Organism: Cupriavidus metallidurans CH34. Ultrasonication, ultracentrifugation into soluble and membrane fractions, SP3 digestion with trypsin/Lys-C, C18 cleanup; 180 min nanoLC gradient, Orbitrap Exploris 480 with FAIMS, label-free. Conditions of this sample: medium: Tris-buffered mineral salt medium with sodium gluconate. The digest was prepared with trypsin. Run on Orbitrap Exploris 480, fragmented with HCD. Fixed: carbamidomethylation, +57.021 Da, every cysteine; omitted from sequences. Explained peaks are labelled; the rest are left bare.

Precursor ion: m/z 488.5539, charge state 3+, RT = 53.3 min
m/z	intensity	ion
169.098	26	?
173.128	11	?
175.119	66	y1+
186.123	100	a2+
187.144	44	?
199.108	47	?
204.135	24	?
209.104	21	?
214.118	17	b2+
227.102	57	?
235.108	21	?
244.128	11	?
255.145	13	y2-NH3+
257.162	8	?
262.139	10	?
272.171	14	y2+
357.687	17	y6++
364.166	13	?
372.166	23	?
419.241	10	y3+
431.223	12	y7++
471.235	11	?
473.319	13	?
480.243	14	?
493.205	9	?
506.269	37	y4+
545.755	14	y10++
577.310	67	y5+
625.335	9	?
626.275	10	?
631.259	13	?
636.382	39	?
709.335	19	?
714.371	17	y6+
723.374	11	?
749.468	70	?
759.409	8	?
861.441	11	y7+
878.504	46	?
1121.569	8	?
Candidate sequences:
  NVCGGDFHASFPR - firm
Mods: only the fixed ones
Theoretical neutral mass: 1462.6412 Da
Mass error: -0.9 ppm
Protein: YceI-like periplasmic protein (Rmet_0815, Q1LQ75)
Residues: 150-162
Precursor neutral mass: 1462.640 Da
Order not shown by the fragments: N1-V2, G4-D6